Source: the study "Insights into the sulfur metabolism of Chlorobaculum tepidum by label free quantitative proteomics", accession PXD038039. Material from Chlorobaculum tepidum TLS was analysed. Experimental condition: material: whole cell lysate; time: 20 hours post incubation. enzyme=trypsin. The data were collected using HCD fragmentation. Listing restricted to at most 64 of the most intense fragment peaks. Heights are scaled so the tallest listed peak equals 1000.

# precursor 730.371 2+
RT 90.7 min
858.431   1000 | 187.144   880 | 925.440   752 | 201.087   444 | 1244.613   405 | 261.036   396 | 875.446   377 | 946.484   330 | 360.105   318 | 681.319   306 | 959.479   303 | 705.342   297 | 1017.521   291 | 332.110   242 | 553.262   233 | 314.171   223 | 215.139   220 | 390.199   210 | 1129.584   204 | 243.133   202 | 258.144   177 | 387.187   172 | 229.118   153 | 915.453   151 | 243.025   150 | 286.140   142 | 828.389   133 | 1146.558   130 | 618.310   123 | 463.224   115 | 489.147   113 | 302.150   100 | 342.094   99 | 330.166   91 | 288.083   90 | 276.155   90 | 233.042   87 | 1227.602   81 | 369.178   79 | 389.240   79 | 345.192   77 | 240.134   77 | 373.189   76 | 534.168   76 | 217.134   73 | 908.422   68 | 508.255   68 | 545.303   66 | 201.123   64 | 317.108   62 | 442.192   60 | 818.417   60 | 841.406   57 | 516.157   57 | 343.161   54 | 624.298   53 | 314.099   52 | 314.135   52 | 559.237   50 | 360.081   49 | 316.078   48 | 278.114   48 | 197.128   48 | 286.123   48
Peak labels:
y2: 276.155
y3: 389.240
y6: 618.310
y7: 705.342
y8: 818.417
y9: 875.446
y10: 946.484
y11: 1017.521
y12: 1146.558
b2: 201.087
b3: 314.171
y2-H2O: 258.144
b7-H2O: 624.298
internal GDL: 286.140
internal SGGD: 317.108
internal GGDL: 343.161
Proposed peptide: AELEAAGLSGGDLEK - 99%
Calculated monoisotopic mass: 1458.7202 Da
Matched intensity: 26%
Bonds covered: 10 of 14
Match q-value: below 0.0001
Observed mass: 1458.727 Da
Probable co-eluting peptide: TIDGLTPSEQLER, 2+, precursor 729.88. Ions: b2 215.139, b3 330.166, b4 387.187, y4 545.303, y7 858.431, y8 959.479, y10 1129.584, y11 1244.613